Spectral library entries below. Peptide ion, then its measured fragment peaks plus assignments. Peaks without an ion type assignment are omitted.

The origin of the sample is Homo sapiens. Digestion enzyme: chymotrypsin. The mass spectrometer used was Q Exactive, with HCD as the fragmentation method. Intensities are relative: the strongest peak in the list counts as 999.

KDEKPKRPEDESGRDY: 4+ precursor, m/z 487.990
136.075 = 48 <immonium Y>
182.081 = 33 <y1>
227.102 = 31 <b2-NH3>
408.551 = 38 <b10+++>
483.568 = 73 <y12+++>
483.733 = 963 <p-NH3++++>
483.983 = 999 <p-NH3++++ M+1>
510.231 = 128 <y4>
526.261 = 79 <y13+++>
569.276 = 110 <y14+++>
597.262 = 199 <y5>
603.807 = 38 <b10-NH3++>
607.618 = 426 <y15+++>
612.265 = 26 <y10++>
668.336 = 195 <b11-NH3++>
676.314 = 49 <y11++>
715.838 = 36 <y12-H2O++>
716.328 = 30 <y12-NH3++>
723.379 = 33 <internal PKRPED>
724.842 = 292 <y12++>
726.301 = 92 <y6>
How sure: very strong